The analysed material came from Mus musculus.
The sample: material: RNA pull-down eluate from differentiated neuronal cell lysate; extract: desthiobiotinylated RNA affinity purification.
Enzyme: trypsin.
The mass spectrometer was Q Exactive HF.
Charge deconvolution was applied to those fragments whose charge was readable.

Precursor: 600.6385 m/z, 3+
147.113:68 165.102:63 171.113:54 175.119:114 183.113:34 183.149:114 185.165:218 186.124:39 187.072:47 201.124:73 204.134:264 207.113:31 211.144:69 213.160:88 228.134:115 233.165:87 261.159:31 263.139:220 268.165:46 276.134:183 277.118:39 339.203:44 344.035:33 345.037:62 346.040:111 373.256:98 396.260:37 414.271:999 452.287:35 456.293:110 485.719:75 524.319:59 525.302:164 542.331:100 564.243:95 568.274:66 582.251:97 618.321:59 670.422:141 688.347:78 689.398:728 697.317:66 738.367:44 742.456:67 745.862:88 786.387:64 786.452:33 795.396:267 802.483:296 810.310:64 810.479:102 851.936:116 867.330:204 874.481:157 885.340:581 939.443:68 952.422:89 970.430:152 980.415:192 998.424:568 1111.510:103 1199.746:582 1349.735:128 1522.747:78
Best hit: EVSHEMDGLIFQPIGK
Posterior probability: 99%
PTMs: none
Precursor mass error: +0.7 ppm
Share of listed intensity explained: 59%
Bonds covered: 8 of 15
Protein: mRNA-capping enzyme (Rngtt, O55236)
Protein's organism: Mus musculus
Neutral mass: 1798.894 Da
Fragment assignments: y1 at 147.113, GL internal at 171.113, PI-CO internal at 183.149, y2-H2O at 186.124, a2 at 201.124, y2 at 204.134, PI internal at 211.144, IF-CO internal at 233.165, IF internal at 261.159, PIG internal at 268.165, FQ internal at 276.134, QPI internal at 339.203, y4-H2O at 396.260, y4 at 414.271, y5-NH3 at 525.302, y5 at 542.331, b5-H2O at 564.243, b5 at 582.251, y6 at 689.398, y7 at 802.483, b7-H2O at 810.310, b8-H2O at 867.330, b8 at 885.340, a9 at 970.430, b9-H2O at 980.415, b9 at 998.424, b10 at 1111.510